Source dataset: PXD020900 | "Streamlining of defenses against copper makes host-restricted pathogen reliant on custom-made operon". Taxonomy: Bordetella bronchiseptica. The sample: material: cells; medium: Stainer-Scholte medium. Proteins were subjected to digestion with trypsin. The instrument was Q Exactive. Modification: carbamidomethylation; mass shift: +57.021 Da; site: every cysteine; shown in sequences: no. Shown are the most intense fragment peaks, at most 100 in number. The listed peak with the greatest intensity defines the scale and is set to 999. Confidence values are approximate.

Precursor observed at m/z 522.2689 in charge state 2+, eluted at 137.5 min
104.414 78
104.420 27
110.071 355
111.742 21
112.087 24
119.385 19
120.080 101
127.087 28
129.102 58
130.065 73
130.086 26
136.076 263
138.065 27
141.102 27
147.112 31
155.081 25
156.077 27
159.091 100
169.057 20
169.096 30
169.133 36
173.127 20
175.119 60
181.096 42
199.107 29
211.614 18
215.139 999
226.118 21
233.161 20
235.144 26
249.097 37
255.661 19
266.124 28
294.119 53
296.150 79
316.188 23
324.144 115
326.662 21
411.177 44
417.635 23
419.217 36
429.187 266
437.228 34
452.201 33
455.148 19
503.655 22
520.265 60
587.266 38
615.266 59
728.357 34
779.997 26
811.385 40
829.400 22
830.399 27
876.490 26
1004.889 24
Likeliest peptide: YQHWLTPV
ID confidence: 98%
PTMs: none | Formula: C51H70N12O12 | Taxon: Bordetella bronchiseptica | Measured neutral mass: 1042.523 Da | Order not shown by the fragments: Y1-H3, P7-V8
Assigned peaks: 110.071 is Imm-H; 136.076 is Imm-Y; 159.091 is Imm-W; 181.096 is int(TP-H2O); 199.107 is int(TP); 215.139 is y2; 266.124 is int(QH); 296.150 is int(HW-CO); 316.188 is y3; 324.144 is int(HW); 411.177 is b3-H2O; 429.187 is b3; 437.228 is int(HWL); 452.201 is int(QHW); 615.266 is b4; 728.357 is b5; 811.385 is b6-H2O; 829.400 is b6